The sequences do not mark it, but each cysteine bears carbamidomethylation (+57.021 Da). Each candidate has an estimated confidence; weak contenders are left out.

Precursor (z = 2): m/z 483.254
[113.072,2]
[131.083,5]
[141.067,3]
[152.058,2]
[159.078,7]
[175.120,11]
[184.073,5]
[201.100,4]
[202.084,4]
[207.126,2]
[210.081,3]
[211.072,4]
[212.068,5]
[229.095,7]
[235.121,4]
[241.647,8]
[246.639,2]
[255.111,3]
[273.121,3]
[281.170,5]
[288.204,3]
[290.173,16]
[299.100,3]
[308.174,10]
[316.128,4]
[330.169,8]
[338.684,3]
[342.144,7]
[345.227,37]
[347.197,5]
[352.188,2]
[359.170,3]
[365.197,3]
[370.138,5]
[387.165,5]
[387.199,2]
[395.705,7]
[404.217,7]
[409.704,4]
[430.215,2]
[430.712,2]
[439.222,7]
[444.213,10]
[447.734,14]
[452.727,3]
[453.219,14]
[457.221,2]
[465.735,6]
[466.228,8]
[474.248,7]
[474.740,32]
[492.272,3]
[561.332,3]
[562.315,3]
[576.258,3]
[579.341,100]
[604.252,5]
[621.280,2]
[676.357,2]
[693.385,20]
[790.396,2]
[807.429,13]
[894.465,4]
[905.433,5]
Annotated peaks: 579.341 -> y5 | 345.227 -> y3 | 474.740 -> precursor-17(2+) | 693.385 -> y6 | 290.173 -> y5(2+) | 447.734 -> y8(2+) | 807.429 -> y7 | 175.120 -> y1 | 308.174 -> HGL internal | 241.647 -> y4(2+) | 229.095 -> NN internal | 404.217 -> y7(2+) | 439.222 -> y8-17(2+) | 474.248 -> precursor-18(2+) | 395.705 -> y7-17(2+) | 159.078 -> b2 | 347.197 -> y6(2+) | 370.138 -> b4-17 | 184.073 -> SN-18 internal | 131.083 -> a2 | 604.252 -> b6-17 | 387.165 -> b4 | 202.084 -> SN internal | 235.121 -> PH internal | 201.100 -> NN-28 internal | 894.465 -> y8 | 316.128 -> SNN internal | 273.121 -> b3 | 141.067 -> b2-18 | 338.684 -> y6-17(2+) | 562.315 -> y5-17 | 255.111 -> b3-18 | 288.204 -> y2 | 359.170 -> a4 | 676.357 -> y6-17 | 790.396 -> y7-17 | 207.126 -> PH-28 internal | 621.280 -> b6
Peptide matches:
#1 ASNNPHGLR | 99%
Modified residues: none
Formula: C39H64N16O13
Intensity explained: 77%
Cleavages seen: 8 of 8
Source protein: Melanoma-associated antigen B10 (MAGEB10, Q96LZ2)
Position in protein: 57-65
Observed mass: 964.493 Da
Residues the ladder does not order: none

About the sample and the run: Species of origin: Homo sapiens. Fragmentation method: HCD.